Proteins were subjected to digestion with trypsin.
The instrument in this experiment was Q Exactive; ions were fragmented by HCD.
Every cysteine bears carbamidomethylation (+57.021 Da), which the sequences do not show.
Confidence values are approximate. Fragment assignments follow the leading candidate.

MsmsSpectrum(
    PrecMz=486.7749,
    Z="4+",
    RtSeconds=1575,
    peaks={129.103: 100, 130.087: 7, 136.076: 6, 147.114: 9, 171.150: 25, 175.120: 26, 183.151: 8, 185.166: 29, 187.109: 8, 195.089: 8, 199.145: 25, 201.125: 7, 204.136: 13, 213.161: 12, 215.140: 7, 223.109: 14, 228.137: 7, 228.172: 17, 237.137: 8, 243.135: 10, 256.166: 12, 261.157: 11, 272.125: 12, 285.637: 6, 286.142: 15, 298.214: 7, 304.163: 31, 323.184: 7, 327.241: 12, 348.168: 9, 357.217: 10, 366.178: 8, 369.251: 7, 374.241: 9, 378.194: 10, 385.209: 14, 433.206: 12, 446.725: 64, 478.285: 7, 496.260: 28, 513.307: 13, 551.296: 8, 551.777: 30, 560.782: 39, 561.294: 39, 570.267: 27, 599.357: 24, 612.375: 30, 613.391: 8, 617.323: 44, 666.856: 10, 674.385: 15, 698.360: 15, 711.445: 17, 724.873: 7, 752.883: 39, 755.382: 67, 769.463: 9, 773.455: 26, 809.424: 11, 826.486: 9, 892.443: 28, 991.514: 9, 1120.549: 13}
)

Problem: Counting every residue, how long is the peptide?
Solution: Residues: 17.

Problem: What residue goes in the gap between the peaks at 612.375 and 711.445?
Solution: Gap of 99.070 observed, consistent with residue mass 99.068 for valine (V).

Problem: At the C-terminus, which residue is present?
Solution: R = arginine.

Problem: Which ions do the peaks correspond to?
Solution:
175.120 y1
185.166 internal-VL-28
195.089 internal-HG
213.161 internal-VL
215.140 internal-IE-28
228.172 b2
237.137 internal-VH
243.135 internal-IE
272.125 internal-GDV
285.637 y4^2
286.142 internal-LGD
304.163 y2
323.184 internal-HGK
327.241 b3
348.168 internal-EVH-18
366.178 internal-EVH
378.194 y6^2
385.209 internal-VLGD
433.206 y3
446.725 y7^2
496.260 y8^2
551.777 y9-18^2
560.782 y9^2
570.267 y4
612.375 b6
617.323 y10^2
666.856 y11^2
698.360 y5
711.445 b7
752.883 y13^2
755.382 y6
809.424 y14^2
892.443 y7
991.514 y8
1120.549 y9

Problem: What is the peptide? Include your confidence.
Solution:
#1 VKVLGDVIEVHGKHEER, probability 99%

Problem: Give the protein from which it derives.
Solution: Alpha-crystallin B chain (CRYAB, P02511), residues 91 to 107.